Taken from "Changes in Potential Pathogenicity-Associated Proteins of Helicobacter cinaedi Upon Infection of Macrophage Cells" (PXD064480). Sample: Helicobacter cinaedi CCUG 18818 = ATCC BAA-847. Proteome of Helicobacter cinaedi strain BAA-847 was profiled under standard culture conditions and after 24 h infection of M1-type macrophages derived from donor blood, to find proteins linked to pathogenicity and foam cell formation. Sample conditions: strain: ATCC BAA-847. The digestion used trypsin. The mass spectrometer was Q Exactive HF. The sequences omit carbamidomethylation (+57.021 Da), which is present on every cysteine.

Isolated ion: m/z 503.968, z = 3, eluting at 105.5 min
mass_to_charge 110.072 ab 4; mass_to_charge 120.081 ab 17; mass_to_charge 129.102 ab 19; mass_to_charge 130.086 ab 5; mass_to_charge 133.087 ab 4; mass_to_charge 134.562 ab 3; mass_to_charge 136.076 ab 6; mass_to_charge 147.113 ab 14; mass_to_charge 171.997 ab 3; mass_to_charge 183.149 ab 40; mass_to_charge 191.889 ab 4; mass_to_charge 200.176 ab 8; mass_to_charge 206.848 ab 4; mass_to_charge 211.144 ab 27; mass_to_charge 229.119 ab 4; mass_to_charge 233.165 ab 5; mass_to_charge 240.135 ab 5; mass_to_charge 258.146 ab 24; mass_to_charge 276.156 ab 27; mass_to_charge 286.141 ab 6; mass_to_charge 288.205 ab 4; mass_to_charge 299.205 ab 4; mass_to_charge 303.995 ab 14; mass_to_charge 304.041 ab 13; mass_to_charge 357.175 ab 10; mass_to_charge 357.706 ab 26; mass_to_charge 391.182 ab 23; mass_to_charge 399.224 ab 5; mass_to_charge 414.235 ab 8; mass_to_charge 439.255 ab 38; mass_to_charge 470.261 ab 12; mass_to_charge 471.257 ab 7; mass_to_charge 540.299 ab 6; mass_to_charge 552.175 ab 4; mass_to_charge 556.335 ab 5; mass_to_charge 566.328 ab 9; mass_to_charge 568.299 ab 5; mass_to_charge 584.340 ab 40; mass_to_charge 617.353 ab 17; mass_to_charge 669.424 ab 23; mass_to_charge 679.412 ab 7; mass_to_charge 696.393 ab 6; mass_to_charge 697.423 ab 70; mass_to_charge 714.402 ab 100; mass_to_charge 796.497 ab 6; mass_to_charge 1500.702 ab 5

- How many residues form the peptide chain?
  14 residues long.

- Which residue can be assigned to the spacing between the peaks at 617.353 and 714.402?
  Measured gap 97.049 versus residue mass 97.053: a match to proline (P).

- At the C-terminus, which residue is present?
  Lysine, symbol K.

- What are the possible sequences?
  * KVADLGLVPLLDEK (firm)

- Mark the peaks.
  147.11 -> y1, 276.16 -> y2, 391.18 -> y3, 617.35 -> y5, 714.40 -> y6, 357.71 -> y6(2+), 299.21 -> b3, 414.24 -> b4, 584.34 -> b6, 697.42 -> b7, 796.50 -> b8, 129.10 -> y1-H2O, 130.09 -> y1-NH3, 258.15 -> y2-H2O, 696.39 -> y6-H2O, 211.14 -> b2-NH3, 566.33 -> b6-H2O, 679.41 -> b7-H2O, 200.18 -> a2, 229.12 -> internal DL, 286.14 -> internal VAD, 357.18 -> internal ADLG, 399.22 -> internal VADL, 439.26 -> internal PLLD, 568.30 -> internal PLLDE

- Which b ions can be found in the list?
  b3, b4, b6, b7 and b8.

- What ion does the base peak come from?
  It is y6 at m/z 714.402: the last 6 residues (PLLDEK), charge 1+.